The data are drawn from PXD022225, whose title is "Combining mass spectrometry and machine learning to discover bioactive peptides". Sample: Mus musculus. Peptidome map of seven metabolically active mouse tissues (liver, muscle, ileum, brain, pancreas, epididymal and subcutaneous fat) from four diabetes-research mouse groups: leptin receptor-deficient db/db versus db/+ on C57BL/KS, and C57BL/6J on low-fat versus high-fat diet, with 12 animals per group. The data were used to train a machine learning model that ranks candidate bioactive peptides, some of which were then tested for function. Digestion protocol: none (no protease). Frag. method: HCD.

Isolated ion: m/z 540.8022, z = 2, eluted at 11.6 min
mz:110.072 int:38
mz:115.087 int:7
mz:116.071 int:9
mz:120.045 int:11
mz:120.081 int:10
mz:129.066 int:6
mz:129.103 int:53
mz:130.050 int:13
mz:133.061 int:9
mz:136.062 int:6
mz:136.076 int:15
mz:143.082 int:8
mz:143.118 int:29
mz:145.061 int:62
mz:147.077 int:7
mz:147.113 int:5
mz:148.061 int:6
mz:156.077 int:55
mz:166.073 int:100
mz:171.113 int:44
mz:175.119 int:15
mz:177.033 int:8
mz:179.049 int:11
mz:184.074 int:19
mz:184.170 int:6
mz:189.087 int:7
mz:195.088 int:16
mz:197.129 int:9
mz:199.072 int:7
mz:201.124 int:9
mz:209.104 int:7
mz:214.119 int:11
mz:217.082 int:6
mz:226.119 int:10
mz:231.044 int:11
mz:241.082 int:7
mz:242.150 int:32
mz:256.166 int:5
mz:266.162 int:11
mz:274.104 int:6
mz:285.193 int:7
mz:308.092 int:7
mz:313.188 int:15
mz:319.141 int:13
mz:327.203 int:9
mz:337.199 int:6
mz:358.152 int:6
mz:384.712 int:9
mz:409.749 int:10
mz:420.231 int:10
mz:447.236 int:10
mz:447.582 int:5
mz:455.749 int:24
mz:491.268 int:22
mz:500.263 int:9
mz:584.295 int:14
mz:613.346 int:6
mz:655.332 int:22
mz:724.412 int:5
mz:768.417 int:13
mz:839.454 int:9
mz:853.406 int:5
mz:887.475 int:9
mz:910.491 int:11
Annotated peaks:
156.077: y(1)+
319.141: y(2)+
447.236: y(3)+
584.295: y(4)+
655.332: y(5)+
768.417: y(6)+
384.712: y(6)++
839.454: y(7)+
420.231: y(7)++
910.491: y(8)+
455.749: y(8)++
491.268: y(9)++
171.113: b(2)+
242.150: b(3)+
313.188: b(4)+
143.118: a(2)+
285.193: a(4)+
115.087: internal AA-CO
143.082: internal AA
209.104: internal AH
214.119: internal AAA
256.166: internal AAL
266.162: internal HK
327.203: internal AAAL
337.199: internal AHK
500.263: internal AHKY
110.072: imm H
136.076: imm Y
Candidate: VAAALAHKYH
Chance of being right: 0.99
Formula: C50H77N15O12
Monoisotopic mass: 1079.5876 Da
Precursor error: +2.1 ppm
Matched intensity: 48%
Bonds covered: 9 of 9
Protein: Beta-globin (Hbb-bs, A8DUK4)
Observed mass: 1079.590 Da
Residues the ladder does not order: none